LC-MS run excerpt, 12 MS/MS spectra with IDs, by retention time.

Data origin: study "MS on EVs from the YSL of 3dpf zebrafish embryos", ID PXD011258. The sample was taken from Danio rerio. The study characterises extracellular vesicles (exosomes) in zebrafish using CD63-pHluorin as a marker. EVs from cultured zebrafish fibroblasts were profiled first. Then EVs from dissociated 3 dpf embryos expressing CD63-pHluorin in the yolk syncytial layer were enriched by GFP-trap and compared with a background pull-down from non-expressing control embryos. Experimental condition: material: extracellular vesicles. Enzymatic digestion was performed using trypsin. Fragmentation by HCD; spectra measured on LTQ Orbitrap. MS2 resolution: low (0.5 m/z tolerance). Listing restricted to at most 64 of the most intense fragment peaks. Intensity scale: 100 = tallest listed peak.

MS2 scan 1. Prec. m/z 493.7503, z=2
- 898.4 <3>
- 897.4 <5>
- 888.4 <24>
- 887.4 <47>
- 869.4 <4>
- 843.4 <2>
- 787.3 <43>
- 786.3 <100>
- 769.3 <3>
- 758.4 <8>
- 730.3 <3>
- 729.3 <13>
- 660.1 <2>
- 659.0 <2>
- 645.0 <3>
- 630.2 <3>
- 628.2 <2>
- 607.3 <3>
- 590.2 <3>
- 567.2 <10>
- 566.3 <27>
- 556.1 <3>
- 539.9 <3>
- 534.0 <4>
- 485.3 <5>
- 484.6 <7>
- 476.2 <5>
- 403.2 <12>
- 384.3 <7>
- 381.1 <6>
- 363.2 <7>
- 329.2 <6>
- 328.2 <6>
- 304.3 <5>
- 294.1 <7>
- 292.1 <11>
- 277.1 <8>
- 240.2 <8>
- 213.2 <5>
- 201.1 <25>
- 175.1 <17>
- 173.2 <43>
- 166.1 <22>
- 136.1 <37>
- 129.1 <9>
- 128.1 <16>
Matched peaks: y1 +R 175.1 | y2 +E 304.3 | y3 +V 403.2 | y4 +Y 566.3 | y5 +Y 729.3 | y6 +G 786.3 | y7 +T 887.4 | b2 +VT 201.1 | y6-NH3 769.3 | y7-H2O 869.4 | b3-H2O 240.2 | a2 173.2 | Y immonium 136.1 | y4 isotope 567.2 | y5 isotope 730.3 | y6 isotope 787.3 | y7 isotope 888.4
Plausible peptides:
- VTGYYVER (99%)

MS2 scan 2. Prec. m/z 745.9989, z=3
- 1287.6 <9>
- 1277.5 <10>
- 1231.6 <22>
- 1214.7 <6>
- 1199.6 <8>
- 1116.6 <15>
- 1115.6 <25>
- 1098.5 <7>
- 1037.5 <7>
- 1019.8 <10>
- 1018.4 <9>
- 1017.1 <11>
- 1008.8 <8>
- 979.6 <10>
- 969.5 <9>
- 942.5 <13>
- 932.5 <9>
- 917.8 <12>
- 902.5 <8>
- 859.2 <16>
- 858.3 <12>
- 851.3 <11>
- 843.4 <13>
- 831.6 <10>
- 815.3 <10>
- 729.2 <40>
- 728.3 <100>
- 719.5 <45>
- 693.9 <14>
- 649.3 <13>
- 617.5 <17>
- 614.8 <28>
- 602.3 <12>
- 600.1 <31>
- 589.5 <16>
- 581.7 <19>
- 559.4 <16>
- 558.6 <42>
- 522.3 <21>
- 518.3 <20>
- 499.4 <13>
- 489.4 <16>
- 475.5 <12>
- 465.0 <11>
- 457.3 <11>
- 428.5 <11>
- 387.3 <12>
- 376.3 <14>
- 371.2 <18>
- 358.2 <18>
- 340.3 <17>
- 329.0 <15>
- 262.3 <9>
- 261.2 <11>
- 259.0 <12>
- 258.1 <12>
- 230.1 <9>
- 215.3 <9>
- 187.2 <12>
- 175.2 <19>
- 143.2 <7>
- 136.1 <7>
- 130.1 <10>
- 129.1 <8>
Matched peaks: y1 +R 175.2 | y3 +PV 371.2 | y4 +Q 499.4 | y7 +ETE 858.3 | y9 +PC(cam) 1115.6 | y9 2+ 558.6 | y11 +GD 1287.6 | y12 2+ +V 693.9 | b2 +VS 187.2 | b3 +A 258.1 | b4 +E 387.3 | y9-NH3 1098.5 | a3 230.1 | a6 602.3 | Y immonium 136.1 | y9 isotope 1116.6
Plausible peptides:
- VSAENEYGVGDPC(cam)ETEQPVR (99%)

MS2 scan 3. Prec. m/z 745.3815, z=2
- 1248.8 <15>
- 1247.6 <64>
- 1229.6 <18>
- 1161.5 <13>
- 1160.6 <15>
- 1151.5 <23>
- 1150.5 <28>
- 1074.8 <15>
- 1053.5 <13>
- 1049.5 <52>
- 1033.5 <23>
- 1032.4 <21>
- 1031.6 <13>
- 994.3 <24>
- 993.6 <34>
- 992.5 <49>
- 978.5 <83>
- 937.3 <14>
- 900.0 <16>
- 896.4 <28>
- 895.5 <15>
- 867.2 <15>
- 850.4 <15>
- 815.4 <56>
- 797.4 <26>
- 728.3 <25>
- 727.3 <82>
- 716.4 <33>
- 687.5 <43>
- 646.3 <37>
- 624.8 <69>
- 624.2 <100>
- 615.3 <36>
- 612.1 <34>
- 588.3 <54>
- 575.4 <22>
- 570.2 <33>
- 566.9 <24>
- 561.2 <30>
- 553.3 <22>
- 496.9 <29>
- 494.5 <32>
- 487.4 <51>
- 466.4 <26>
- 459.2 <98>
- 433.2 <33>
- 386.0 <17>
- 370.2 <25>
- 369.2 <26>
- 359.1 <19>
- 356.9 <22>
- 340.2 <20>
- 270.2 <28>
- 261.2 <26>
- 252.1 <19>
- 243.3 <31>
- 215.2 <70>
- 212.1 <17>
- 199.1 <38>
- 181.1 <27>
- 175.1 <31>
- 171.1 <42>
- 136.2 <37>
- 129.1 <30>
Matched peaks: y4 459.2 | y5 +E 588.3 | y6 +V 687.5 | y7 +Q 815.4 | y8 +Y 978.5 | y9 +A 1049.5 | y10 +T 1150.5 | y11 +P 1247.6 | y11 2+ 624.2 | b2 +EL 243.3 | b3 +P 340.2 | y1-H2O 129.1 | y7-H2O 797.4 | y9-NH3 1032.4 | y11-H2O 1229.6 | a2 215.2 | b9 or y9-H2O 1031.6 | Y immonium 136.2 | y10 isotope 1151.5 | y11 isotope 1248.8
Plausible peptides:
- ELPTAYQVEPNTK (99%)

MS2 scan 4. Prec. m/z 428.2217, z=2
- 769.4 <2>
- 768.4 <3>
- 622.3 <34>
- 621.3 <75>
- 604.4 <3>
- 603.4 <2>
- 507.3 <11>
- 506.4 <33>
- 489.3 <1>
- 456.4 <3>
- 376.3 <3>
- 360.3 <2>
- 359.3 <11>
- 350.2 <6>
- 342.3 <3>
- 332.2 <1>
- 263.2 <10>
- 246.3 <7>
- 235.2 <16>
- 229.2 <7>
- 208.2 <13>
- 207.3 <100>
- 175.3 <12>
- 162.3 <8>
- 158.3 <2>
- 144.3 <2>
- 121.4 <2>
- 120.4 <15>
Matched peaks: y1 +R 175.3 | y2 +A 246.3 | y3 +I 359.3 | y4 +F 506.4 | y5 +D 621.3 | y6 +F 768.4 | b2 +SF 235.2 | b3 +D 350.2 | y2-NH3 229.2 | y3-NH3 342.3 | y4-NH3 489.3 | y5-H2O 603.4 | y5-NH3 604.4 | b3-H2O 332.2 | a2 207.3 | y3 isotope 360.3 | y4 isotope 507.3 | y5 isotope 622.3 | y6 isotope 769.4
Plausible peptides:
- SFDFIAR (99%)

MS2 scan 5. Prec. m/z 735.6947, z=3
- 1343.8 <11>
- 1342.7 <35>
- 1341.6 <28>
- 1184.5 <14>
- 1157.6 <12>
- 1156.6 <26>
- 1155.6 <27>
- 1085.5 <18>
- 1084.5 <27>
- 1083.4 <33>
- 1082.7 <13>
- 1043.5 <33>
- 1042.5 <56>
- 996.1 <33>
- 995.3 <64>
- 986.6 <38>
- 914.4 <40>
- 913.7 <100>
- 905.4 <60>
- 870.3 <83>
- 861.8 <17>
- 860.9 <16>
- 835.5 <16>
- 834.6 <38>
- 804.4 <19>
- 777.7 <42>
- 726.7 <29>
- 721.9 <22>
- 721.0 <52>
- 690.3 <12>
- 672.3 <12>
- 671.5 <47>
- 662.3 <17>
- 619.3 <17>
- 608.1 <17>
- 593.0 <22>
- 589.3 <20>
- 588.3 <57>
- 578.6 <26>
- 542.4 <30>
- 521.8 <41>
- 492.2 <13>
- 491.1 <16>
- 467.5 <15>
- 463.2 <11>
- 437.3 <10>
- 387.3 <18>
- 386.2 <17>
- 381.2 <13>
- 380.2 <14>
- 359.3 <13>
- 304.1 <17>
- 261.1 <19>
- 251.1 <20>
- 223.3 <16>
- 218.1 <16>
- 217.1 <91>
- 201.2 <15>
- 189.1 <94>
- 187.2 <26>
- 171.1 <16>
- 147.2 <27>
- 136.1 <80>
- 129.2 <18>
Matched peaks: y1 +K 147.2 | y3 +GG 261.1 | y6 +PTE 588.3 | y7 2+ +E 359.3 | y8 +S 804.4 | y9 +T 905.4 | y10 +H 1042.5 | y10 2+ 521.8 | y11 +I 1155.6 | y11 2+ 578.6 | y11 3+ 386.2 | y13 +SV 1341.6 | y13 2+ 671.5 | y14 2+ +V 721.0 | y15 2+ +L 777.7 | y16 2+ +N 834.6 | y17 2+ +A 870.3 | y18 2+ +S 913.7 | y19 2+ +Y 995.3 | b2 +SE 217.1 | b3 +Y 380.2 | y13-H2O 2+ 662.3 | a2 189.1 | Y immonium 136.1 | y6 isotope 589.3 | y10 isotope 1043.5
Plausible peptides:
- SEYSANLVSVIHTSEPTEGGK (99%)

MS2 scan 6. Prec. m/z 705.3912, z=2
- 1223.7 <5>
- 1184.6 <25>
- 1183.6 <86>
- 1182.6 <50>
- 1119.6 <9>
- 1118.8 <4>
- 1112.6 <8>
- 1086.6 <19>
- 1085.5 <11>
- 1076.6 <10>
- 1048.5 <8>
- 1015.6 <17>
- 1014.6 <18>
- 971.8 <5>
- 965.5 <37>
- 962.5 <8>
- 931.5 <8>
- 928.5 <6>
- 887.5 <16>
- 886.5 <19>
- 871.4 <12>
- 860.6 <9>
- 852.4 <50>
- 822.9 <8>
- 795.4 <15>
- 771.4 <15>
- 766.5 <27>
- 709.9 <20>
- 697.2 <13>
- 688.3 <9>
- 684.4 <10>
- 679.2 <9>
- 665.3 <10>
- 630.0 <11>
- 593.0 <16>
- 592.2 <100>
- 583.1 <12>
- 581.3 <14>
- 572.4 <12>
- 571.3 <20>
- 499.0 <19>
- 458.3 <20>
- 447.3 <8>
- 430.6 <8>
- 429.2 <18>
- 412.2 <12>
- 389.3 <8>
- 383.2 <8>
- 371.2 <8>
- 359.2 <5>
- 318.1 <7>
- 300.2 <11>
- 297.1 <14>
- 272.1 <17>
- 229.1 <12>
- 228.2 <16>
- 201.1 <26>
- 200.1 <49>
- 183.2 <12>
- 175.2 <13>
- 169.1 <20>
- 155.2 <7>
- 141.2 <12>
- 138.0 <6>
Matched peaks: y1 +R 175.2 | y2 +P 272.1 | y3 +V 371.2 | y4 +S 458.3 | y5 +I 571.3 | y6 +I 684.4 | y7 +S 771.4 | y8 +D 886.5 | y9 +Q 1014.6 | y10 +A 1085.5 | y11 +P 1182.6 | y11 2+ 592.2 | b2 +NI 228.2 | a2 200.1 | a3 297.1
Plausible peptides:
- NIPAQDSIISVPR (99%)

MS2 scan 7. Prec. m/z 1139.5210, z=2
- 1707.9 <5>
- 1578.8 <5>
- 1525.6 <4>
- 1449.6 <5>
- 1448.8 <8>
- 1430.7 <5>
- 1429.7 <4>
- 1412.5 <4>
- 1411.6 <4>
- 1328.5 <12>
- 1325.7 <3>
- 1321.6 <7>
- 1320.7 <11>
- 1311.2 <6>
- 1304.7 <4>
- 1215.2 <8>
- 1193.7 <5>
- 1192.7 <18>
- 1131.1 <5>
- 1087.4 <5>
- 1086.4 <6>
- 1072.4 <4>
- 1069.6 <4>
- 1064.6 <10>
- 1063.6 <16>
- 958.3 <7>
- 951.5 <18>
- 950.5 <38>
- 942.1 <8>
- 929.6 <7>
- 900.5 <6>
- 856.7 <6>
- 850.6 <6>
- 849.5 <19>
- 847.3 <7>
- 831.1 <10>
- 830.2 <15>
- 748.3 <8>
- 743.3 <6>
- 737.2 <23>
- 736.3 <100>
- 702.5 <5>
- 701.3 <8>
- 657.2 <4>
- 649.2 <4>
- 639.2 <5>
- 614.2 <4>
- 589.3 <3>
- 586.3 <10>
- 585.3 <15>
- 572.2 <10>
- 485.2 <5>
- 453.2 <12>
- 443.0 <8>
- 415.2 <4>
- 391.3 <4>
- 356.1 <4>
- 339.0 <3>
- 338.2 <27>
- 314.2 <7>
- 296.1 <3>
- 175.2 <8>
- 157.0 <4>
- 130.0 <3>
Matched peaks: y1 +R 175.2 | y2 +Y 338.2 | y3 +D 453.2 | y5 +SV 639.2 | y6 +P 736.3 | y7 +L 849.5 | y8 +T 950.5 | y9 +I 1063.6 | y10 +E 1192.7 | y11 +Q 1320.7 | y12 +Q 1448.8 | b3 +SPE 314.2 | b4 +E 443.0 | b5 +E 572.2 | b6 +E 701.3 | b7 +E 830.2 | b8 +Q 958.3 | b9 +Q 1086.4 | b11 +EI 1328.5 | b12 +T 1429.7 | y12-H2O 1430.7 | b3-H2O 296.1 | b12-H2O 1411.6 | b13-NH3 1525.6 | a4 415.2 | y6 isotope 737.2 | b7 isotope 831.1 | y7 isotope 850.6 | y8 isotope 951.5 | y9 isotope 1064.6 | b9 isotope 1087.4 | y10 isotope 1193.7 | y11 isotope 1321.6 | y12 isotope 1449.6
Plausible peptides:
- SPEEEEEQQEITLPSVDYR (99%)

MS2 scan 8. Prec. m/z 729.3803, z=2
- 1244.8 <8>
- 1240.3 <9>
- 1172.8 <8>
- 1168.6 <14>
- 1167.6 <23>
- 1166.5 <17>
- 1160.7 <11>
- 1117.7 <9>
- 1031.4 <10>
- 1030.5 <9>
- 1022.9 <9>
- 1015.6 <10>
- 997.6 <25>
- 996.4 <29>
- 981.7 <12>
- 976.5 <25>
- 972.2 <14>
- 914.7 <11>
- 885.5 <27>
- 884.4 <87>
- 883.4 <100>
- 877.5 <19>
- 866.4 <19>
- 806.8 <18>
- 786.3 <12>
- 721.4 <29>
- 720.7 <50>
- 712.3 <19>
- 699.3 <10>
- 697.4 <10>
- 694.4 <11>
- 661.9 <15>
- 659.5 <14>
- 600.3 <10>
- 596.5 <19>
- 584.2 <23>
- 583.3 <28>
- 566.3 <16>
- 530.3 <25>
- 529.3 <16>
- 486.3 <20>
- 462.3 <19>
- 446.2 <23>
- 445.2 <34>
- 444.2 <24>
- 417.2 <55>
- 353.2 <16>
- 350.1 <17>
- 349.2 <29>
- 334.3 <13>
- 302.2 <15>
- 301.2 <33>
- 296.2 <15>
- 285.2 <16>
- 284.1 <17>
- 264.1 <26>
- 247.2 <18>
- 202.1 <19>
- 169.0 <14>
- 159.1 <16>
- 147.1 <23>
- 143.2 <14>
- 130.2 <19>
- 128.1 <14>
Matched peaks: y1 +K 147.1 | y3 +PG 301.2 | y5 +AN 486.3 | y6 +N 600.3 | y7 +W 786.3 | y8 +P 883.4 | y9 +I 996.4 | b3 +QYG 349.2 | b4 +I 462.3 | y6-NH3 583.3 | y8-NH3 866.4 | b4-H2O 444.2 | b4-NH3 445.2 | a2 264.1 | precursor-H2O 2+ 720.7 | W immonium 159.1
Plausible peptides:
- QYGIIPWNANPGK (99%)

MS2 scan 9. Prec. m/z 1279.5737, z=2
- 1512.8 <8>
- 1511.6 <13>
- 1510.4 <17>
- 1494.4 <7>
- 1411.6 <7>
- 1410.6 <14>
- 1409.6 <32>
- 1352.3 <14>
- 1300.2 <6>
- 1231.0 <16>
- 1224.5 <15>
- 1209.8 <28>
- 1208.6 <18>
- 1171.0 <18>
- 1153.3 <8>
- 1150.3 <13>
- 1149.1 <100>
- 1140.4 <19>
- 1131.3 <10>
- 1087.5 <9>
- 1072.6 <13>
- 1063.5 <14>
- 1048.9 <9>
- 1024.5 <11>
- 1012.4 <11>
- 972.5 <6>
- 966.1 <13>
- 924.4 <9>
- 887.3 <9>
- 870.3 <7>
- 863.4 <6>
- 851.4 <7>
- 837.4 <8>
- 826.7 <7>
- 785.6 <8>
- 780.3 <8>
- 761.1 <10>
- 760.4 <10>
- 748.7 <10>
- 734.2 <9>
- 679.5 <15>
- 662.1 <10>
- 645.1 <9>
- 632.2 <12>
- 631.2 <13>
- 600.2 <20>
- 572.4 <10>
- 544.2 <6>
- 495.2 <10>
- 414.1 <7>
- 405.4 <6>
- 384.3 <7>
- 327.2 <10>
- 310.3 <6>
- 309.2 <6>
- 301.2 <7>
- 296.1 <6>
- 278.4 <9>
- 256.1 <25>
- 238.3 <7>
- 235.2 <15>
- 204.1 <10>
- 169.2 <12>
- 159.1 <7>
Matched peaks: y2 +YK 310.3 | y4 +SF 544.2 | y5 +S 631.2 | y6 +E 760.4 | y8 +TY 1024.5 | y9 +E 1153.3 | y10 +A 1224.5 | y11 +Q 1352.3 | y12 +G 1409.6 | y13 +T 1510.4 | b4-NH3 414.1 | b11-H2O 1131.3 | a2 235.2 | W immonium 159.1 | y12 isotope 1410.6
Plausible peptides:
- VYPASAGSEWTGQAETYESSFYK (90%)

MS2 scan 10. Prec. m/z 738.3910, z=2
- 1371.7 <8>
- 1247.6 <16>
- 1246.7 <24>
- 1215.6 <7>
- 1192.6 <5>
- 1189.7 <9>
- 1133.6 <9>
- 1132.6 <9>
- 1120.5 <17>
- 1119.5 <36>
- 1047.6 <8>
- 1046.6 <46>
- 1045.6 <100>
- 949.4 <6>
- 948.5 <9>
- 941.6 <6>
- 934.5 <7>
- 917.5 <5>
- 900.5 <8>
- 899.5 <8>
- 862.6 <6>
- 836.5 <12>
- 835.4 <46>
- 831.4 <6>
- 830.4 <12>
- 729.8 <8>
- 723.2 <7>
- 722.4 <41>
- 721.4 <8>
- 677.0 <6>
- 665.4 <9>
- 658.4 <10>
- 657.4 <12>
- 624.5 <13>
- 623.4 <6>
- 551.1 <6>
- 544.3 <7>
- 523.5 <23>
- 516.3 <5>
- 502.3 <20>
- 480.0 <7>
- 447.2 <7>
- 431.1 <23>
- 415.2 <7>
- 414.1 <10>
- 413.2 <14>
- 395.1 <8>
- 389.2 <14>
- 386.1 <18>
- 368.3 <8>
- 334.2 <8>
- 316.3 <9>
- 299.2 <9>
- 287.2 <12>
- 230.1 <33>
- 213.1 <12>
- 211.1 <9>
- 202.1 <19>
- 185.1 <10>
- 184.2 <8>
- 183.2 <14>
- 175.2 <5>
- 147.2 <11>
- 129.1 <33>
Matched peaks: y1 +K 147.2 | y3 +IE 389.2 | y4 +I 502.3 | y5 +Y 665.4 | y6 +G 722.4 | y7 +I 835.4 | y8 +I 948.5 | y9 +P 1045.6 | y9 2+ 523.5 | y10 +S 1132.6 | y11 +G 1189.7 | y12 +G 1246.7 | b2 +ND 230.1 | b3 +G 287.2 | b5 +GS 431.1 | y1-H2O 129.1 | b2-NH3 213.1 | b5-H2O 413.2 | b7-H2O 623.4 | a2 202.1 | y7 isotope 836.5 | y8 isotope 949.4 | y9 isotope 1046.6 | y12 isotope 1247.6
Plausible peptides:
- NDGGSPIIGYIIEK (99%)

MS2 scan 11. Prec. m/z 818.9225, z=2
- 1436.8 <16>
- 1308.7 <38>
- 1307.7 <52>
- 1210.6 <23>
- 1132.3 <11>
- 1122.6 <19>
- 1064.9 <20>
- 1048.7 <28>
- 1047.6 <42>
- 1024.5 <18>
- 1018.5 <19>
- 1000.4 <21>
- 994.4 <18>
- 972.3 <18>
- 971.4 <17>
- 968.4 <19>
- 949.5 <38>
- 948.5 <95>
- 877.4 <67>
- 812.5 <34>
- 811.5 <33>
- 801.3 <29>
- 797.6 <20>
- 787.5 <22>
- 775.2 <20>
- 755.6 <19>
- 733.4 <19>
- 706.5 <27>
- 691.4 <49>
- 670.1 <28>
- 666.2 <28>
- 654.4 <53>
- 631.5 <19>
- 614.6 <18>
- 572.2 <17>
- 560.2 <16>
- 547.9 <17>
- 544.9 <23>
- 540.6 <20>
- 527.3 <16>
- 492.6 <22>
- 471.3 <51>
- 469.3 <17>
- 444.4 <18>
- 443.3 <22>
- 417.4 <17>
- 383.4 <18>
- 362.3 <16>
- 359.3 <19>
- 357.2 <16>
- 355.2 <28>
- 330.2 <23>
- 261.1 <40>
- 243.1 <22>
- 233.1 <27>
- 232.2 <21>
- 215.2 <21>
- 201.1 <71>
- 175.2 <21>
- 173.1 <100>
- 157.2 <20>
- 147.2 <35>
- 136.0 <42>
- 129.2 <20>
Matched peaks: y1 +K 147.2 | y4 +PNL 471.3 | y6 +GY 691.4 | y7 +W 877.4 | y8 +A 948.5 | y9 +V 1047.6 | y10 +Y 1210.6 | y11 +P 1307.7 | y11 2+ 654.4 | y12 +E 1436.8 | b2 +TV 201.1 | b3 +E 330.2 | y1-H2O 129.2 | y2-NH3 243.1 | y3-NH3 357.2 | b5-H2O 572.2 | a2 173.1 | Y immonium 136.0 | y8 isotope 949.5 | y9 isotope 1048.7 | y11 isotope 1308.7
Plausible peptides:
- TVEPYVAWGYPNLK (99%)

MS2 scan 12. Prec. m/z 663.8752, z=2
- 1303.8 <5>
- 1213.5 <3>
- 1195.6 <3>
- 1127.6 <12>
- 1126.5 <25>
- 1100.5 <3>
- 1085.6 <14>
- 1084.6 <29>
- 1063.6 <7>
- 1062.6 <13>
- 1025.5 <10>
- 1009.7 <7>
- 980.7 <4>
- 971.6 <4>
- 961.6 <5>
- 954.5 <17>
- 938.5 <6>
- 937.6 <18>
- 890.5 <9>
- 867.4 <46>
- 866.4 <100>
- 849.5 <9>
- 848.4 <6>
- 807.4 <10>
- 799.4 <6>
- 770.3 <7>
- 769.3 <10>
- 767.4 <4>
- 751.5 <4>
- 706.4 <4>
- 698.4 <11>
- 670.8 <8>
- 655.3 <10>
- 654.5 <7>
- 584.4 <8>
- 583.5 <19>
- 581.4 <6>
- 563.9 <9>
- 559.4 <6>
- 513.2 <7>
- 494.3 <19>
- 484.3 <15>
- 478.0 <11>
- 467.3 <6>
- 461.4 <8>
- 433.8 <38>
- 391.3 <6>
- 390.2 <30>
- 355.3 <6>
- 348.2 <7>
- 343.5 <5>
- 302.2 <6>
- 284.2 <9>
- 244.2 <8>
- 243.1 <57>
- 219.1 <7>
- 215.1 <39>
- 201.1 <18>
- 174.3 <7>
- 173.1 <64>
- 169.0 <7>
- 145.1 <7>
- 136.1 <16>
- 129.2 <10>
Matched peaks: y4 484.3 | y5 +V 583.5 | y6 +D 698.4 | y8 +PA 866.4 | y8 2+ 433.8 | y9 +A 937.6 | y10 +F 1084.6 | b2 +IE 243.1 | b3 +F 390.2 | b4 +A 461.4 | y4-NH3 467.3 | y7-H2O 751.5 | y8-H2O 848.4 | y8-NH3 849.5 | y11-H2O 1195.6 | a2 215.1 | a10 1025.5 | b3 isotope 391.3 | y5 isotope 584.4 | y8 isotope 867.4 | y9 isotope 938.5 | y10 isotope 1085.6
Plausible peptides:
- IEFAPADVPLVR (99%)